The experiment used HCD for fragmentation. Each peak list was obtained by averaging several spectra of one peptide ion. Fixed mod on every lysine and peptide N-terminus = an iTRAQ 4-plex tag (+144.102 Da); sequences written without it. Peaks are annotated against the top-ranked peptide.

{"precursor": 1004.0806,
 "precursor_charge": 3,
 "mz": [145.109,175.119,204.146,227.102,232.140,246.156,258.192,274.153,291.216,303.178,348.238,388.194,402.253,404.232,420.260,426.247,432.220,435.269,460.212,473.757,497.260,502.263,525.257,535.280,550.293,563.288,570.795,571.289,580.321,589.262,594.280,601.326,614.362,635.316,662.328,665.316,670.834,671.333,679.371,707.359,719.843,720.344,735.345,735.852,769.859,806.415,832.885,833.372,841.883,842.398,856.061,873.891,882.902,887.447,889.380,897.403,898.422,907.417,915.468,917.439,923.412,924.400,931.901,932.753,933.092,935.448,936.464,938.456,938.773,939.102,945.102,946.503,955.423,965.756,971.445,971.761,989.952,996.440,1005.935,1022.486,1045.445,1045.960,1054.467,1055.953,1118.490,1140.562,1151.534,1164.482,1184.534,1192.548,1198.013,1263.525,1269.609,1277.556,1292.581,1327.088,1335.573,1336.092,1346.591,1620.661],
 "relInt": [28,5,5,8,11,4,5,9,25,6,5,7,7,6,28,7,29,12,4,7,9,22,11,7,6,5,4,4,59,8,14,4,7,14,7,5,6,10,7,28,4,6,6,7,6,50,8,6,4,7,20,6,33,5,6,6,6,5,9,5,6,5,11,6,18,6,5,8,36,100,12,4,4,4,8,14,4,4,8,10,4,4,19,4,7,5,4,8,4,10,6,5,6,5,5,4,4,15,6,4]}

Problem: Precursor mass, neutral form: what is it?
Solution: The value is 3009.220 Da, the product of (m/z − 1.00728) and 3.

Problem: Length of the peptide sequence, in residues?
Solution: Peptide length = 21 residues.

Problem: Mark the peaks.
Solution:
ion	m/z
whole tag	145.109
a1	246.156
b1	274.153
y1	291.216
a2	303.178
b3	388.194
y2-18	402.253
y2	420.260
a4	497.260
b4	525.257
y3	535.280
b5-98	594.280
y8(2+)	662.328
b6-98	707.359
y9(2+)	719.843
y9(2+) isotope	720.344
y11-18(2+)	832.885
y11-17(2+)	833.372
y11(2+)	841.883
y11(2+) isotope	842.398
y12-17(2+)	897.403
b8-98	935.448
b8-98 isotope	936.464
prec-98(3+)	971.445
y14-98(2+)	1005.935
y15-98(2+)	1054.467

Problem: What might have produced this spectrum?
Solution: EGGHS(ph)LPMS(ph)QEDDEEEEKDEK
Conf.: confident

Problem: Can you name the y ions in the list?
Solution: y1, y2, y3, y8, y9 and y11.

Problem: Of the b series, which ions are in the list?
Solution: b1, b3 and b4.

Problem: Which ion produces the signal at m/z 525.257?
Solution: m/z 525.257 represents b4, namely the first 4 residues (EGGH), charge 1+.